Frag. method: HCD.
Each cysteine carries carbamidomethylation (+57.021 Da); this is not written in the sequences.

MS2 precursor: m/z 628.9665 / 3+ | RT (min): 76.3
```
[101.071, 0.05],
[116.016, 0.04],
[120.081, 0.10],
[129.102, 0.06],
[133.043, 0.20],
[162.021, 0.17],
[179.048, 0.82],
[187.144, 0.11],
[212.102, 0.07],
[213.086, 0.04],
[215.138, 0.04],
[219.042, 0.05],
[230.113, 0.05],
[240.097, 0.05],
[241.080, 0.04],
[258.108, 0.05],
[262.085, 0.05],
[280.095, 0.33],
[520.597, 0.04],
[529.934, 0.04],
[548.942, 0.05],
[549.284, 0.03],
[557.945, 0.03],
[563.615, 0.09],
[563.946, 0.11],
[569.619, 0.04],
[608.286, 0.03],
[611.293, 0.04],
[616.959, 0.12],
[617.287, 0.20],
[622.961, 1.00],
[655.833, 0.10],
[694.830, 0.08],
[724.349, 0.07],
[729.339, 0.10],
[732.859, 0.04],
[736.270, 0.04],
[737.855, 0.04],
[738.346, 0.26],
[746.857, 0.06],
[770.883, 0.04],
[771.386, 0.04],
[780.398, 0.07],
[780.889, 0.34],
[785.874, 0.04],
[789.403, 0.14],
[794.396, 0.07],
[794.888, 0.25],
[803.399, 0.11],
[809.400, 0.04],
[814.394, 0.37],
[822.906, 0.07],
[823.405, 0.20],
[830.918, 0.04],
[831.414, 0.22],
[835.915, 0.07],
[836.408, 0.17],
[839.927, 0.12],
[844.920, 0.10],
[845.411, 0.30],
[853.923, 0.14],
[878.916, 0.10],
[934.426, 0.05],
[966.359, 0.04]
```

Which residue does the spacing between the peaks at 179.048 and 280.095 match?
The difference is 101.047, which corresponds to threonine (T), residue mass 101.048.

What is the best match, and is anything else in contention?
- QESTEYRRQVQSLTC | 0.99

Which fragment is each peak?
- a1, 101.071
- immonium C(cam), 133.043
- y1, 179.048
- int LT-CO, 187.144
- int LT, 215.138
- a2, 230.113
- b2-H2O, 240.097
- b2-NH3, 241.080
- b2, 258.108
- y2-H2O, 262.085
- y2, 280.095
- precursor-H2O^3+, 622.961
- y10^2+, 655.833
- b11-NH3^2+, 694.830
- b12-H2O^2+, 737.855
- b12-NH3^2+, 738.346
- b12^2+, 746.857
- y12^2+, 770.883
- y12^2+ isotope, 771.386
- b13-H2O^2+, 794.396
- b13-NH3^2+, 794.888
- b13^2+, 803.399
- y13^2+, 814.394
- b14-H2O^2+, 844.920
- b14-NH3^2+, 845.411
- b14^2+, 853.923
- y14^2+, 878.916

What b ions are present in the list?
b2, b12, b13 and b14.

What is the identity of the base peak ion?
m/z 622.961 is precursor-H2O^3+: the whole peptide after loss of water.